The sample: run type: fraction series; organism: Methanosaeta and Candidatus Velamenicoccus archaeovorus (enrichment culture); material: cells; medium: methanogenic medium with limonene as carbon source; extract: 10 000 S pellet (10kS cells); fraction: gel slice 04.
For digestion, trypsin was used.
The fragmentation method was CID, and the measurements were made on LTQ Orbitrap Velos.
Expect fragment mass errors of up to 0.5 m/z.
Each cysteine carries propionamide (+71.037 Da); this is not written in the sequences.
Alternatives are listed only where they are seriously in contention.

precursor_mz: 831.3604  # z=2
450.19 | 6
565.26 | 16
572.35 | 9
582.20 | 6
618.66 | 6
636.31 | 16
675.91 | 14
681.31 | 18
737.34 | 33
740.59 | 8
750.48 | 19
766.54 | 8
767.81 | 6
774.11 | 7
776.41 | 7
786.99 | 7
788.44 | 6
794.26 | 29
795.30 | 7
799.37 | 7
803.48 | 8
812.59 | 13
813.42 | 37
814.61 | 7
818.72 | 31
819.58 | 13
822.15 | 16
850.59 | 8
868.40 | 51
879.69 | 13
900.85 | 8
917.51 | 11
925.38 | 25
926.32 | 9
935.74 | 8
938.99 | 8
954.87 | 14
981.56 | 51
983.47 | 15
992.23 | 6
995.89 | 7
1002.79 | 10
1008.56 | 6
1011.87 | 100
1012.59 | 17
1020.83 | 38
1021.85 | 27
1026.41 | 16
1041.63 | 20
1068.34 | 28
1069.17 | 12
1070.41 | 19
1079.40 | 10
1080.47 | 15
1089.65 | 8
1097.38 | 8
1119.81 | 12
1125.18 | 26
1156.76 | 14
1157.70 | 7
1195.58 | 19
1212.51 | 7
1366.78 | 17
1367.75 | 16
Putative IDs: {"DMGYDVLMTADSTSR": "99%"}
Modifications: none; Formula: C67H108N18O27S2; Residues the ladder does not order: D1-Y4, S12-R15
Marked peaks: 565.26 is y(5); 636.31 is y(6); 737.34 is y(7); 868.40 is y(8); 981.56 is y(9); 1080.47 is y(10); 1195.58 is y(11); 582.20 is b(5); 681.31 is b(6); 794.26 is b(7); 925.38 is b(8); 1026.41 is b(9); 1097.38 is b(10); 1212.51 is b(11); 776.41 is b(7)-H2O; 1008.56 is b(9)-H2O; 1079.40 is b(10)-H2O; 795.30 is b(7) isotope; 926.32 is b(8) isotope